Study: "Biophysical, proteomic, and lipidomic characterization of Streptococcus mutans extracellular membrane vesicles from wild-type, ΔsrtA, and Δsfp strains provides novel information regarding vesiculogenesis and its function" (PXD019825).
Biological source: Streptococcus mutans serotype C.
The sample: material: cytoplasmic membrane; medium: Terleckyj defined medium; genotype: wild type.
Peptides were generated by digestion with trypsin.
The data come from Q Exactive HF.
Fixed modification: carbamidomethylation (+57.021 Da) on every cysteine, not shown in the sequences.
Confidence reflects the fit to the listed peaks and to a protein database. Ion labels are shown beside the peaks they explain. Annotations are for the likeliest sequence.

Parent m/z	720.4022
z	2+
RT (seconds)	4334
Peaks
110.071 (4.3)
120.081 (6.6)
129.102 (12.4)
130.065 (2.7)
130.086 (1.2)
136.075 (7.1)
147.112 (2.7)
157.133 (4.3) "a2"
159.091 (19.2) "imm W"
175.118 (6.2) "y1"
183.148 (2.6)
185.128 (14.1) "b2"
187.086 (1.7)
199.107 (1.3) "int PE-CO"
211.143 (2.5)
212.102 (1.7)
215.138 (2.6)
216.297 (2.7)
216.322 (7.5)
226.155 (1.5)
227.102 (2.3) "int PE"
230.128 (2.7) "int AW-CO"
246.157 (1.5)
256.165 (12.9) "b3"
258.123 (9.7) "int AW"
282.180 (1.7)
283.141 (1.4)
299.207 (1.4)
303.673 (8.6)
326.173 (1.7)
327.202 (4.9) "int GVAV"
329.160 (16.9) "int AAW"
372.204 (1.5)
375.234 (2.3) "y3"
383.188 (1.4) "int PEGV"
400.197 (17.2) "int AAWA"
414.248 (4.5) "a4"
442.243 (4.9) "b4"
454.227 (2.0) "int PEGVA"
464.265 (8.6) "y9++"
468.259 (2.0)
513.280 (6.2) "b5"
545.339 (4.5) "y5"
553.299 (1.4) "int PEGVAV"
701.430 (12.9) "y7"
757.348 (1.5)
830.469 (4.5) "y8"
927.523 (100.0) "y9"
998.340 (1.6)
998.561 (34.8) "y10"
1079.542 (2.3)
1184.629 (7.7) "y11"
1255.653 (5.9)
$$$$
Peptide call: IAAWAPEGVAVVTR (confidence 99%)
Molecular formula: C66H106N18O18
Monoisotopic mass: 1438.7932 Da
Mass error: -2.4 ppm
Backbone bonds with an ion: 9 of 13
Source protein: Ribosome biogenesis GTPase YqeH (yqeH, A0AAX1K293)
Measured neutral mass: 1438.790 Da
Order not fixed by the main ion series: I1-A2, G8-V9, A10-V11, V12-T13